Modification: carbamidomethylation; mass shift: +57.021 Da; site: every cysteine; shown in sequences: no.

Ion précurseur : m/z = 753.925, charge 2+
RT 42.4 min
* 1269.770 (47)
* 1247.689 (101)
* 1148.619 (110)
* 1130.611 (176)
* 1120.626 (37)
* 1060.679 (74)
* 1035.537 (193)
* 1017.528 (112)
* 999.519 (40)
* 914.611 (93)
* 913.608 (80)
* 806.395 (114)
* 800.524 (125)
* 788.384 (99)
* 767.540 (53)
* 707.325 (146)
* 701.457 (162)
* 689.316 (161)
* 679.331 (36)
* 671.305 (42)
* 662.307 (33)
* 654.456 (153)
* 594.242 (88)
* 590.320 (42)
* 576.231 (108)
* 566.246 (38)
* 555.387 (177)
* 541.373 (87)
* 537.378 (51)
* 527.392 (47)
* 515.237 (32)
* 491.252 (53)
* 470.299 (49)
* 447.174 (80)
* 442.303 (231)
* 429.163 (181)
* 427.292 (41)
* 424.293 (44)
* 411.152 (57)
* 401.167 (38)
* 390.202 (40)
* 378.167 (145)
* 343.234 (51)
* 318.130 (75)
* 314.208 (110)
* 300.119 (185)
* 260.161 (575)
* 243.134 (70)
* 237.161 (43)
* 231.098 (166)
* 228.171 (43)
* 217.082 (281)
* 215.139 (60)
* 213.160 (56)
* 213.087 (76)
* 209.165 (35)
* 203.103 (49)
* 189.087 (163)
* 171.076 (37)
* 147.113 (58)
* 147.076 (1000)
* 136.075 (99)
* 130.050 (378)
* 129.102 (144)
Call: SETEFLVKTLVIQ
Confidence: 99%
Runners-up: -
PTMs: none
Chemical formula: C69H115N15O22
Calculated mass: 1505.8341 Da
Cleavages seen: 10 of 12
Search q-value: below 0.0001
Organism: Flavobacterium johnsoniae
Observed mass: 1505.835 Da
Order not shown by the fragments: S1-E2, K8-T9
Matched peaks: 130.050: y1-NH3, 147.076: y1, 189.087: a2, 203.103: int ET-CO, 213.087: int ET-H2O, 213.160: int LV, 215.139: int TL, 217.082: b2, 228.171: int VK, 231.098: int ET, 243.134: y2-NH3, 260.161: y2, 300.119: b3-H2O, 314.208: int TLV, 318.130: b3, 343.234: int KTL, 378.167: int TEF, 390.202: int EFL, 427.292: int TLVI, 429.163: b4-H2O, 442.303: int LVKT, 447.174: b4, 491.252: int TEFL, 566.246: a5, 576.231: b5-H2O, 594.242: b5, 679.331: a6, 689.316: b6-H2O, 701.457: y6, 707.325: b6, 788.384: b7-H2O, 800.524: y7, 806.395: b7, 913.608: y8, 914.611: y8 iso1, 1017.528: b9-H2O, 1035.537: b9, 1060.679: y9, 1120.626: a10, 1130.611: b10-H2O, 1148.619: b10, 1247.689: b11

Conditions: organism=Flavobacterium johnsoniae UW101. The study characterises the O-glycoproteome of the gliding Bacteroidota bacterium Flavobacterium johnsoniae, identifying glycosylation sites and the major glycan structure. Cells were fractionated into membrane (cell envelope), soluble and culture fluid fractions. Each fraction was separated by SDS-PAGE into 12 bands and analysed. Sample conditions: strain: UW101; extract: SDS-PAGE gel bands, trypsin digest. Proteolytic enzyme: trypsin. Acquisition was done on Orbitrap Fusion Lumos.